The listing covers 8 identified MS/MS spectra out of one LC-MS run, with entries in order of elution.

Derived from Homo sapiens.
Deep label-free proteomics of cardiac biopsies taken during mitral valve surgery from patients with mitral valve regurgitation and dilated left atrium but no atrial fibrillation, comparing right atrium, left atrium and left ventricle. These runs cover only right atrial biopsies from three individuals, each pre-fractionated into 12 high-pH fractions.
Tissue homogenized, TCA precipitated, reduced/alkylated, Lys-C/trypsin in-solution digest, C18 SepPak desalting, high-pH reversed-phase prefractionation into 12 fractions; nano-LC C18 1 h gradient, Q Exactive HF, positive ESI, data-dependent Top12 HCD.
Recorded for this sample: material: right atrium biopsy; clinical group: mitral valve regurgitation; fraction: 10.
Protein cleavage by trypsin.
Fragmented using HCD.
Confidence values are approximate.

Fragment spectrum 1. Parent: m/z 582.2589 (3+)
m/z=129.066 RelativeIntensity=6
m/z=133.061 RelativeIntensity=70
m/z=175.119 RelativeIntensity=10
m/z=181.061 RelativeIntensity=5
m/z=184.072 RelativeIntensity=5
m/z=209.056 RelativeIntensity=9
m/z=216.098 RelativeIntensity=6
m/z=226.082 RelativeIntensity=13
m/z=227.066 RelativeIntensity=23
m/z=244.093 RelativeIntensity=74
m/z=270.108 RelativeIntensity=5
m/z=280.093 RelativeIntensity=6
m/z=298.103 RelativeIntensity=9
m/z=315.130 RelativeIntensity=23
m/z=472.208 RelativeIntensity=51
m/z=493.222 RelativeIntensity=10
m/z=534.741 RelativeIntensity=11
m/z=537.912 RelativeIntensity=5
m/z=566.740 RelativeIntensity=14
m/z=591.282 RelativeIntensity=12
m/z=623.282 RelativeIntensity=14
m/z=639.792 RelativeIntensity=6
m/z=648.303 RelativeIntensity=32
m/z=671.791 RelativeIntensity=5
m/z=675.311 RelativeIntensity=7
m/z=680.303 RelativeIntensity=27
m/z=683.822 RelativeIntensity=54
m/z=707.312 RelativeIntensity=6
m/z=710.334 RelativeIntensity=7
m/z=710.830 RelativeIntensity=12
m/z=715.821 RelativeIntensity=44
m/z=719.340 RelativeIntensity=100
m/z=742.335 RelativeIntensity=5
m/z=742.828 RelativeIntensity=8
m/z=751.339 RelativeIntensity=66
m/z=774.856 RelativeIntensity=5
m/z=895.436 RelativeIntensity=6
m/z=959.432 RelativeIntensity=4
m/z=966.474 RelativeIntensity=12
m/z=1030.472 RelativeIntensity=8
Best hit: DQAANLM(ox)ANRGDHC(cam)R
ID confidence: 0.99
Modifications: oxidation on M7 and carbamidomethylation on C14; Precursor error: +1.1 ppm; Bond coverage: 8 of 14; Order not shown by the fragments: D1-Q2, A8-D12, H13-C14
Identified fragments: 175.119 = y1, 472.208 = y3, 493.222 = y8^2+, 566.740 = y9^2+, 623.282 = y10^2+, 680.303 = y11^2+, 715.821 = y12^2+, 751.339 = y13^2+, 244.093 = b2, 315.130 = b3, 534.741 = y9-CH4SO^2+, 591.282 = y10-CH4SO^2+, 648.303 = y11-CH4SO^2+, 671.791 = y11-NH3^2+, 683.822 = y12-CH4SO^2+, 707.312 = y12-NH3^2+, 719.340 = y13-CH4SO^2+, 742.335 = y13-H2O^2+, 742.828 = y13-NH3^2+, 226.082 = b2-H2O, 227.066 = b2-NH3, 298.103 = b3-NH3, 216.098 = a2

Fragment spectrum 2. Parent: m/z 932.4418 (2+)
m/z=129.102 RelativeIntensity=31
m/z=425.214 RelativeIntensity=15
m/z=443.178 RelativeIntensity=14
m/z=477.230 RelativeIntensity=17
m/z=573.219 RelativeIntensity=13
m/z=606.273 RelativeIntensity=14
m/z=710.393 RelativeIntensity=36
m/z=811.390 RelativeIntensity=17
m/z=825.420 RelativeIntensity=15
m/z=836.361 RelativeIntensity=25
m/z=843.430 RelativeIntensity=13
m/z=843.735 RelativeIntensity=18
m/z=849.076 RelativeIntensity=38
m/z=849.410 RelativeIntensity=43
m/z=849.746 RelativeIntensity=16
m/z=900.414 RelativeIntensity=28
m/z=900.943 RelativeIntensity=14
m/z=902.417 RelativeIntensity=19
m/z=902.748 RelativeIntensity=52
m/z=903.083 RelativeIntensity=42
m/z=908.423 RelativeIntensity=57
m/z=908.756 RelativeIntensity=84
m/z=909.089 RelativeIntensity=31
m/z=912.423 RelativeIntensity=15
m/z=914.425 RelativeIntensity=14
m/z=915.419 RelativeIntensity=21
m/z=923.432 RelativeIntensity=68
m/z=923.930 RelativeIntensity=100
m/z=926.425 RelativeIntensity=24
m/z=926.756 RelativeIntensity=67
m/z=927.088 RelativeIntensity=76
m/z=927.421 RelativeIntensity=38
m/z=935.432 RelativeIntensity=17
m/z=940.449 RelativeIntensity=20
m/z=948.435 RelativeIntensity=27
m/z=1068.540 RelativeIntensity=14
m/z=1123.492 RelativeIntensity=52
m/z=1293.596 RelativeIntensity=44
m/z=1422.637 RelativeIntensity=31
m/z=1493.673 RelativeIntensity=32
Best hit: QNKAEGLGMVTEEGSGEK
ID confidence: 0.99
Modifications: none; Precursor error: +0.6 ppm; Bond coverage: 9 of 17; Order not shown by the fragments: Q1-N2, G6-L7, G8-M9, T11-E12, G14-K18
Identified fragments: 477.230 = y5, 606.273 = y6, 836.361 = y8, 935.432 = y9, 1123.492 = y11, 1293.596 = y13, 1422.637 = y14, 1493.673 = y15, 811.390 = y16^2+, 129.102 = y1-H2O, 425.214 = b4-NH3, 912.423 = b9-NH3, 923.432 = precursor-H2O^2+, 923.930 = precursor-NH3^2+

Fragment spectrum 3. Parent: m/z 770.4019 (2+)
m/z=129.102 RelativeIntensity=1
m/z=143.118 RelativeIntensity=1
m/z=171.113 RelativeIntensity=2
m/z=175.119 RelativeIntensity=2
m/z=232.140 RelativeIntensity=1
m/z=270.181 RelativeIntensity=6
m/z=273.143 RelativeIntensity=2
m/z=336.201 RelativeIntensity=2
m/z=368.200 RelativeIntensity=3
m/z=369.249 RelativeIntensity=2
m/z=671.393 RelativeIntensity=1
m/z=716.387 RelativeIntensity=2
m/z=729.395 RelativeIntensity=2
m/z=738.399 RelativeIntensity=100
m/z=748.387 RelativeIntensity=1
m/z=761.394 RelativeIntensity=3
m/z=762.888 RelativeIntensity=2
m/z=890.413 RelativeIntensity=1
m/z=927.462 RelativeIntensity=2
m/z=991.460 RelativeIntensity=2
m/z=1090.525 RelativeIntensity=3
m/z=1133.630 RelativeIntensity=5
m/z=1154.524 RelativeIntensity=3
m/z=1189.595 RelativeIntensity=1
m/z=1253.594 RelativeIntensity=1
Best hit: GIVVYTGDRTVM(ox)GR
ID confidence: 0.90
Modifications: oxidation on M12; Precursor error: +1.1 ppm; Bond coverage: 5 of 13; Order not shown by the fragments: G1-I2, Y5-M12
Identified fragments: 175.119 = y1, 232.140 = y2, 171.113 = b2, 270.181 = b3, 369.249 = b4, 671.393 = y6-CH4SO, 890.413 = y8-NH3, 991.460 = y9-NH3, 1154.524 = y10-NH3, 1253.594 = y11-NH3, 143.118 = a2, 738.399 = precursor-CH4SO^2+, 761.394 = precursor-H2O^2+

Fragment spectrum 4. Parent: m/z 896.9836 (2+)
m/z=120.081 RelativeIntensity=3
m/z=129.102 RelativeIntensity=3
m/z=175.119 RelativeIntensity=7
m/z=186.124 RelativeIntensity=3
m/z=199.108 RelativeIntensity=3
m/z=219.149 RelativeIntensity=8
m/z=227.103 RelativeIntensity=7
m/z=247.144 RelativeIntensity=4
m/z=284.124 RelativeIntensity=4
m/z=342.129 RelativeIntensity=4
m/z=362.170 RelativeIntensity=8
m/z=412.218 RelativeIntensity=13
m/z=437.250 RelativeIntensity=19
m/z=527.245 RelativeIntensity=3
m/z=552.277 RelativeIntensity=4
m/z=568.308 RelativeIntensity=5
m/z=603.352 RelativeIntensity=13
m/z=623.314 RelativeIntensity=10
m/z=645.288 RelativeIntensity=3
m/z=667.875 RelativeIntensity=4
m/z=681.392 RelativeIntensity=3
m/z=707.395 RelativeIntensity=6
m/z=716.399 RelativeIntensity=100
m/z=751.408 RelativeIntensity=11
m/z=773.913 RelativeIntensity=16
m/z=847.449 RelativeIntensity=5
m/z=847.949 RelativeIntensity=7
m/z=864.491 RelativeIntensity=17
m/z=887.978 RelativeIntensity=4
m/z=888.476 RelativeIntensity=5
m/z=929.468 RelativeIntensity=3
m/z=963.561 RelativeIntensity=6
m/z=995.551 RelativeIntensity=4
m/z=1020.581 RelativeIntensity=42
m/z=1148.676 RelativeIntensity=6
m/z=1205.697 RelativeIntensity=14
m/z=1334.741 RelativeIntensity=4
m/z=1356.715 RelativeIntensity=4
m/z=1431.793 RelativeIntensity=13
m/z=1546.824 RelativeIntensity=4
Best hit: VFDPEGKGVLKADYVR
ID confidence: 0.99
Modifications: none; Precursor error: +0.4 ppm; Bond coverage: 14 of 15; Order not shown by the fragments: Y14-V15
Identified fragments: 175.119 = y1, 437.250 = y3, 552.277 = y4, 623.314 = y5, 751.408 = y6, 864.491 = y7, 963.561 = y8, 1020.581 = y9, 1148.676 = y10, 1205.697 = y11, 603.352 = y11^2+, 1334.741 = y12, 667.875 = y12^2+, 1431.793 = y13, 716.399 = y13^2+, 1546.824 = y14, 773.913 = y14^2+, 847.449 = y15^2+, 247.144 = b2, 362.170 = b3, 645.288 = b6, 929.468 = b9, 1356.715 = b13, 707.395 = y13-H2O^2+, 219.149 = a2, 887.978 = precursor-H2O^2+, 888.476 = precursor-NH3^2+, 186.124 = GK internal, 199.108 = PE-CO internal, 227.103 = PE internal, 284.124 = PEG internal, 342.129 = DPE internal, 412.218 = PEGK internal, 568.308 = PEGKGV internal, 120.081 = Imm-F, 847.949 = y15^2+ iso1

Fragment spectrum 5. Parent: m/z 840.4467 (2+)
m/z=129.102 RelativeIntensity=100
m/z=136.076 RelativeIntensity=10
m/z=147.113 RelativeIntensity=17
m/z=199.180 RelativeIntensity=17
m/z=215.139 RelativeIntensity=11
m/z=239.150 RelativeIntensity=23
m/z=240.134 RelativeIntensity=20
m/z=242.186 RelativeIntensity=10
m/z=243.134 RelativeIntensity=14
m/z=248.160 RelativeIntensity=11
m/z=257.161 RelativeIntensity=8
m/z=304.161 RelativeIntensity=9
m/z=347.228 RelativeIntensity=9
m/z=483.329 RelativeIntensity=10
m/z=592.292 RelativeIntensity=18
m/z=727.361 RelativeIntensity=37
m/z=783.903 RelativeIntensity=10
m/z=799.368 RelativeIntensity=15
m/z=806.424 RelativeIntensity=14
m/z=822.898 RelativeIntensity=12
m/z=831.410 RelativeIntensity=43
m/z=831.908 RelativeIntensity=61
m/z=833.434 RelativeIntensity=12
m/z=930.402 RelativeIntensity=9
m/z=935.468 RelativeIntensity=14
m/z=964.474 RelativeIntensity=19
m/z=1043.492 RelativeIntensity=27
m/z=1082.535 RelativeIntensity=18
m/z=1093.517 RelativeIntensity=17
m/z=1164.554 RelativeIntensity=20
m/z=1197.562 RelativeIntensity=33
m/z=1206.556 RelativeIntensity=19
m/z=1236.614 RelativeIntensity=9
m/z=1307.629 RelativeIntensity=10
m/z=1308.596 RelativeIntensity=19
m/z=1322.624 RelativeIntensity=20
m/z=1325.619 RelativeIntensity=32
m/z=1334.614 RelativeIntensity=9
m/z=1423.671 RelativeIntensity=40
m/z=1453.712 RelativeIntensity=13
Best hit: ILKQDFETLSQETK
ID confidence: 0.99
Modifications: none; Precursor error: +0.6 ppm; Bond coverage: 10 of 13; Order not shown by the fragments: T8-L9, S10-E12
Identified fragments: 147.113 = y1, 248.160 = y2, 592.292 = y5, 806.424 = y7, 935.468 = y8, 1082.535 = y9, 1197.562 = y10, 1325.619 = y11, 1453.712 = y12, 727.361 = y12^2+, 783.903 = y13^2+, 483.329 = b4, 129.102 = y1-H2O, 1308.596 = y11-NH3, 199.180 = a2

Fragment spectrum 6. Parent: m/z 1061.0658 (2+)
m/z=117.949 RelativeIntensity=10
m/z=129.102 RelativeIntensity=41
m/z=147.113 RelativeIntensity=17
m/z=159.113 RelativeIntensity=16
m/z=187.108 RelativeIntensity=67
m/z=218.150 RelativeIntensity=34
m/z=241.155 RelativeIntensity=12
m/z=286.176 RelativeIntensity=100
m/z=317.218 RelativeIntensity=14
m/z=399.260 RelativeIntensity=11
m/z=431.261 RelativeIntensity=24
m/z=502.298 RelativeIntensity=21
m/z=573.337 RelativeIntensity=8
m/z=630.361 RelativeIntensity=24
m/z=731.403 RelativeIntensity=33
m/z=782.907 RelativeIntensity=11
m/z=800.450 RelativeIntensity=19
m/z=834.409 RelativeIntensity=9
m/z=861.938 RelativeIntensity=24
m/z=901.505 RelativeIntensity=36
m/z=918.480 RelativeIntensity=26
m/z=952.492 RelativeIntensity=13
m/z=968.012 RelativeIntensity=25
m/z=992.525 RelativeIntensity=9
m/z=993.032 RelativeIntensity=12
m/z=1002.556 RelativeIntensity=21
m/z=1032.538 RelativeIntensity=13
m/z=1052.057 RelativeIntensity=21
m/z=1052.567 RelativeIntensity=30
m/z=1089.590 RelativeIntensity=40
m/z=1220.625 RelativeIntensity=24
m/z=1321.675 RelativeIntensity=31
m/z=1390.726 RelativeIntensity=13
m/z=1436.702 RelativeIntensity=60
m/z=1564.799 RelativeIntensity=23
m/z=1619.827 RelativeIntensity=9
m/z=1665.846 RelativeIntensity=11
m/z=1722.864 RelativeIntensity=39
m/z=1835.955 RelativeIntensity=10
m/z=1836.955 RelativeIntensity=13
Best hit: SVVIGTKDTMSTGLTGAANVAK
ID confidence: 0.99
Modifications: none; Precursor error: +1.1 ppm; Bond coverage: 19 of 21; Order not shown by the fragments: S1-V2, G13-L14
Identified fragments: 147.113 = y1, 218.150 = y2, 317.218 = y3, 431.261 = y4, 502.298 = y5, 573.337 = y6, 630.361 = y7, 731.403 = y8, 1002.556 = y11, 1089.590 = y12, 1321.675 = y14, 1436.702 = y15, 1564.799 = y16, 782.907 = y16^2+, 1665.846 = y17, 1722.864 = y18, 861.938 = y18^2+, 1835.955 = y19, 918.480 = y19^2+, 968.012 = y20^2+, 187.108 = b2, 286.176 = b3, 399.260 = b4, 800.450 = b8, 901.505 = b9, 1032.538 = b10, 1220.625 = b12, 1390.726 = b14, 1619.827 = b17, 952.492 = b20^2+, 129.102 = y1-H2O, 159.113 = a2, 1052.057 = precursor-H2O^2+, 1052.567 = precursor-H2O^2+ iso1, 1836.955 = y19 iso1

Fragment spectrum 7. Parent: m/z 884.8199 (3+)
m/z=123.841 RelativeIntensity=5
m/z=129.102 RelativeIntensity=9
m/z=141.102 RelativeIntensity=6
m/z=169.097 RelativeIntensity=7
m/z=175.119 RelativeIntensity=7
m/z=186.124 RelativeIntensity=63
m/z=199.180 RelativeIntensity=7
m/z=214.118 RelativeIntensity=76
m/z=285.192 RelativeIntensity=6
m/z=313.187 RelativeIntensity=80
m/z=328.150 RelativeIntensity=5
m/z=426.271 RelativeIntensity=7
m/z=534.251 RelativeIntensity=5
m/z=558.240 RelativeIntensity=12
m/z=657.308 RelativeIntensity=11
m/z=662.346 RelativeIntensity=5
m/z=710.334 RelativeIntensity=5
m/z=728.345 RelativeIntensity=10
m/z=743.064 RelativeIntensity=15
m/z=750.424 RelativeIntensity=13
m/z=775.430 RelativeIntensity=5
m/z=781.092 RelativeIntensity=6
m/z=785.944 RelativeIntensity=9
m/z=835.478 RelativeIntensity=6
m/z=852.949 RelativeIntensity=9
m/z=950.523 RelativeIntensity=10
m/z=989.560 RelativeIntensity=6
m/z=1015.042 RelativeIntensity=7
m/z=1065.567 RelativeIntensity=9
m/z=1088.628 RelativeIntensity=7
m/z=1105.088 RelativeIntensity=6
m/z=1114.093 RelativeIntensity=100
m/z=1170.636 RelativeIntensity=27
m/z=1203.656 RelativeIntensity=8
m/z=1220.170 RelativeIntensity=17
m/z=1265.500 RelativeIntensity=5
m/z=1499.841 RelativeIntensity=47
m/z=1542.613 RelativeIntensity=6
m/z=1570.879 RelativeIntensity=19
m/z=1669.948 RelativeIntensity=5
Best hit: NVVLPTETEVAPAKDVTLLKETER
ID confidence: 0.99
Modifications: none; Precursor error: -0.1 ppm; Bond coverage: 16 of 23; Order not shown by the fragments: N1-V2, T8-E9, P12-K14, T17-L18, E21-E23
Identified fragments: 175.119 = y1, 534.251 = y4, 662.346 = y5, 775.430 = y6, 989.560 = y8, 1088.628 = y9, 1203.656 = y10, 1499.841 = y13, 750.424 = y13^2+, 1570.879 = y14, 785.944 = y14^2+, 1669.948 = y15, 835.478 = y15^2+, 950.523 = y17^2+, 1015.042 = y18^2+, 1065.567 = y19^2+, 1114.093 = y20^2+, 1170.636 = y21^2+, 1220.170 = y22^2+, 214.118 = b2, 313.187 = b3, 426.271 = b4, 1105.088 = y20-H2O^2+, 186.124 = a2, 285.192 = a3, 141.102 = AP-CO internal, 169.097 = AP internal, 328.150 = PTE internal, 558.240 = PTETE internal, 657.308 = PTETEV internal

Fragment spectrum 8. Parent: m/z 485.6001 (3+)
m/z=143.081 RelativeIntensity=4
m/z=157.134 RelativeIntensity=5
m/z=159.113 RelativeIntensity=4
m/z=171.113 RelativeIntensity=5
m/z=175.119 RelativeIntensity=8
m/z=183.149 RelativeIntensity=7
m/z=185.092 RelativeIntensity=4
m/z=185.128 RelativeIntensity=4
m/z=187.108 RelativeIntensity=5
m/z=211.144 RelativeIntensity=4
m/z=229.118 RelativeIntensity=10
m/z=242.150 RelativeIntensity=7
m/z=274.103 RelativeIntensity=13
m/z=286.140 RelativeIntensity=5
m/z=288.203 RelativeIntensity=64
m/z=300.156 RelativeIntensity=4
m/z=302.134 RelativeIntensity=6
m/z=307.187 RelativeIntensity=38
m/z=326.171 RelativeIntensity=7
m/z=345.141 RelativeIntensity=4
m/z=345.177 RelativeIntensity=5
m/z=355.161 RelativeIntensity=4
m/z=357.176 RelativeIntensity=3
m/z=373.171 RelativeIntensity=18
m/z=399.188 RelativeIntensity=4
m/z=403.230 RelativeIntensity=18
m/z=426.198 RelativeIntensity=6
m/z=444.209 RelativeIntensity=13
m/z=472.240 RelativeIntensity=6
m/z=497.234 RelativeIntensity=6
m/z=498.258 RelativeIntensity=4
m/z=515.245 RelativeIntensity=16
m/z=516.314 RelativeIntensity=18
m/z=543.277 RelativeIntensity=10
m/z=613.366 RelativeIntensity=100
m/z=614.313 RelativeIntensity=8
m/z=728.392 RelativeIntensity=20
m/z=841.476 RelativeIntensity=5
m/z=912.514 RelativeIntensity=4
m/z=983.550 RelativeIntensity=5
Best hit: VSDAVAALDPLDLR
ID confidence: 0.99
Modifications: none; Precursor error: +0.6 ppm; Bond coverage: 12 of 13; Order not shown by the fragments: V1-S2
Identified fragments: 175.119 = y1, 288.203 = y2, 403.230 = y3, 516.314 = y4, 613.366 = y5, 307.187 = y5^2+, 728.392 = y6, 841.476 = y7, 912.514 = y8, 983.550 = y9, 187.108 = b2, 302.134 = b3, 373.171 = b4, 472.240 = b5, 543.277 = b6, 614.313 = b7, 355.161 = b4-H2O, 159.113 = a2, 345.177 = a4, 143.081 = AA internal, 157.134 = AL-CO internal, 171.113 = AV internal, 183.149 = PL-CO internal, 185.128 = AL internal, 211.144 = PL internal, 229.118 = LD internal, 242.150 = AVA internal, 274.103 = SDA internal, 286.140 = DAV internal, 300.156 = ALD internal, 326.171 = LDP internal, 357.176 = DAVA internal